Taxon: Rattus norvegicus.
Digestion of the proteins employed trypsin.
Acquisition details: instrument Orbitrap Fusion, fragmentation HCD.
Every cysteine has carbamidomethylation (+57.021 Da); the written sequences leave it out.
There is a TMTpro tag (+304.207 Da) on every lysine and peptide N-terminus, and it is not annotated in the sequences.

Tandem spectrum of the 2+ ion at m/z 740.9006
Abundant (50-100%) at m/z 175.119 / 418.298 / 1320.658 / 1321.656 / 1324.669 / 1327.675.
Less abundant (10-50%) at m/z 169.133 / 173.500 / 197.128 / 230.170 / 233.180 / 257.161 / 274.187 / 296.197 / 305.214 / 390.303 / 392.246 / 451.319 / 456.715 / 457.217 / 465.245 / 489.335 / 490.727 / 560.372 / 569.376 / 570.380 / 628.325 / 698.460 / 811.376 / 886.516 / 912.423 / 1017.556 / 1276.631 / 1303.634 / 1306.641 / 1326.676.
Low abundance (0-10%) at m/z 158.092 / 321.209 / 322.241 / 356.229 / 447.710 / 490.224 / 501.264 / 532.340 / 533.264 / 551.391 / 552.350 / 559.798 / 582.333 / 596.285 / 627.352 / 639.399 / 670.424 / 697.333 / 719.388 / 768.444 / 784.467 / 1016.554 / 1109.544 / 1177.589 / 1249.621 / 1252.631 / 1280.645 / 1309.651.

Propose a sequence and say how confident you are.
- CMTNTPVVVR (0.99)

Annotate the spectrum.
158.09 = y(1)-17 | 175.12 = y(1) | 257.16 = y(2)-17 | 274.19 = y(2) | 305.21 = whole tag | 356.23 = y(3)-17 | 465.25 = b(1) | 552.35 = y(5)-17 | 569.38 = y(5) | 596.29 = b(2) | 670.42 = y(6) | 697.33 = b(3) | 784.47 = y(7) | 811.38 = b(4) | 912.42 = b(5) | 1016.55 = y(9)

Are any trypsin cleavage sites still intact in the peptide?
No.